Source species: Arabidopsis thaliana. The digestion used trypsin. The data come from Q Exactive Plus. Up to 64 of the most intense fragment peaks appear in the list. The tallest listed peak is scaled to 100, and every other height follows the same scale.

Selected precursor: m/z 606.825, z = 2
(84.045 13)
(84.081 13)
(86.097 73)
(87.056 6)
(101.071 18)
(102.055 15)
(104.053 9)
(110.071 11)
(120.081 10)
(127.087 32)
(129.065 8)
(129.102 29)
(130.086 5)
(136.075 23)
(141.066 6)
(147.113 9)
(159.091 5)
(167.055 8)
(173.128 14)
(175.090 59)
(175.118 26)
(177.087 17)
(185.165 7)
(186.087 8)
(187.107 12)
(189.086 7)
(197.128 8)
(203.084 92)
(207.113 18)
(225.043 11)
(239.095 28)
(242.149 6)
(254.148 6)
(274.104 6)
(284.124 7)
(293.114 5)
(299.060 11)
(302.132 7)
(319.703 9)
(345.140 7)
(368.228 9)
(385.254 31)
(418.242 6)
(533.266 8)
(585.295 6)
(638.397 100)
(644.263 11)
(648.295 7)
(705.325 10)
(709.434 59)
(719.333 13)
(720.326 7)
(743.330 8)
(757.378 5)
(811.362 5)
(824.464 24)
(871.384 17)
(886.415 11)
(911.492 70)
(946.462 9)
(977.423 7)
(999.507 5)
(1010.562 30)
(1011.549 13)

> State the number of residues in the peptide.
12 residues long.

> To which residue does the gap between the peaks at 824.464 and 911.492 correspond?
Difference 87.028, in line with serine (S) (residue mass 87.032).

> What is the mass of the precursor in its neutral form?
Taking the proton mass 1.00728 off the m/z and then multiplying by 2 gives 1211.635 Da.

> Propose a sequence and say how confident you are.
AMVSDAPGVPLR
Reliability: 0.99
Close rivals: none

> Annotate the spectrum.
{"imm. L/I": 86.097, "imm. M": 104.053, "a2": 175.090, "y1": 175.118, "int. VS": 187.107, "int. VP": 197.128, "b2": 203.084, "int. PGV": 254.148, "int. SDA": 274.104, "int. DAP": 284.124, "int. VSD": 302.132, "y6^2+": 319.703, "y3-17": 368.228, "y3": 385.254, "y6": 638.397, "y7": 709.434, "y8": 824.464, "y9": 911.492, "y10": 1010.562}